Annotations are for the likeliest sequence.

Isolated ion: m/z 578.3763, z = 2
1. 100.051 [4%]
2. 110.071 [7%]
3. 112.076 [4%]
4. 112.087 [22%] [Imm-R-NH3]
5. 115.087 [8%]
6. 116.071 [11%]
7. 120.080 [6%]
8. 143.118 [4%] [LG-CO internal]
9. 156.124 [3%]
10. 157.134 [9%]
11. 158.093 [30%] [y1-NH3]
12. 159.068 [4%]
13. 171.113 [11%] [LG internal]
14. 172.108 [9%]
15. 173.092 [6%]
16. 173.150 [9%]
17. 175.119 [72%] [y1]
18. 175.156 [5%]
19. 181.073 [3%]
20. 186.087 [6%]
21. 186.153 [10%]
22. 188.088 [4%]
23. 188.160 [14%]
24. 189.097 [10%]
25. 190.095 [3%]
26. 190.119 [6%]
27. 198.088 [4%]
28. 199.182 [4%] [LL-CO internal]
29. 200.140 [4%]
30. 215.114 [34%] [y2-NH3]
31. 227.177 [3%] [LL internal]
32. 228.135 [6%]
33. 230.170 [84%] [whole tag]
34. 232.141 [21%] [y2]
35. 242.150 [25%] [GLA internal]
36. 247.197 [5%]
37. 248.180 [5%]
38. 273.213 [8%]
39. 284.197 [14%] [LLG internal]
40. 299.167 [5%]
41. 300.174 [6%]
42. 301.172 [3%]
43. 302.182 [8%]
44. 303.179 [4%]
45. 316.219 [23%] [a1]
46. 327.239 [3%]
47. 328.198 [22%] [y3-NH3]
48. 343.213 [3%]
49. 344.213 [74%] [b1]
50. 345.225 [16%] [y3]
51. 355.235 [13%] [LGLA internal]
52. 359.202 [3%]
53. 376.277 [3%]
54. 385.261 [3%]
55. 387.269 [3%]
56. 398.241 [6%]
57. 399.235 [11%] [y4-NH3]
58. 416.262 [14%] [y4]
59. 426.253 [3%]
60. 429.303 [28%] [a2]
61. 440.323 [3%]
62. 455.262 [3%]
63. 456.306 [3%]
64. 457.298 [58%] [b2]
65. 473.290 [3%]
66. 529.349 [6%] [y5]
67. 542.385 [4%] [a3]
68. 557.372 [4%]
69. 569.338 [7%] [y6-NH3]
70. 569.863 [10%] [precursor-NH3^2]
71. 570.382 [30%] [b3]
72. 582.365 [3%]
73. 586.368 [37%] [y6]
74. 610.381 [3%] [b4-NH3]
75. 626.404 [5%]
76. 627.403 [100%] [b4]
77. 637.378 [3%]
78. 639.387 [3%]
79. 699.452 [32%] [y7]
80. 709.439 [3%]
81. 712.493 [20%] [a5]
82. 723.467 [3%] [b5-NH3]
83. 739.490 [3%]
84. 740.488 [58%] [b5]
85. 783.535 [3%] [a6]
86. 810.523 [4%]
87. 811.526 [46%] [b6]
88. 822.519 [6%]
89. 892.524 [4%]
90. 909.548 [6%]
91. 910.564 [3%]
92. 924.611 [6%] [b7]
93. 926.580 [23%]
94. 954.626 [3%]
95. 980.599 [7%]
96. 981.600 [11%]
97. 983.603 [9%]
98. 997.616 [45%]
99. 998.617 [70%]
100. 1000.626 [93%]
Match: [TMT6plex]-NLLGLALGR
Confidence in the match: high
Modifications: a TMT 6/10/11-plex tag on the N-terminus
Intensity explained: 63%
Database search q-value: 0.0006
Protein's organism: Mus musculus

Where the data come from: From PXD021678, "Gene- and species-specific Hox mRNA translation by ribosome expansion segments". Sampled organism(s): Mus musculus. Conditions of this sample: strain: C3H/10T1/2; material: cell lysate; extract: 4xS1m aptamer RNA pulldown, RNase A eluate. Digestion: trypsin. The measurements used LTQ Orbitrap Elite as the mass spectrometer and HCD for fragmentation.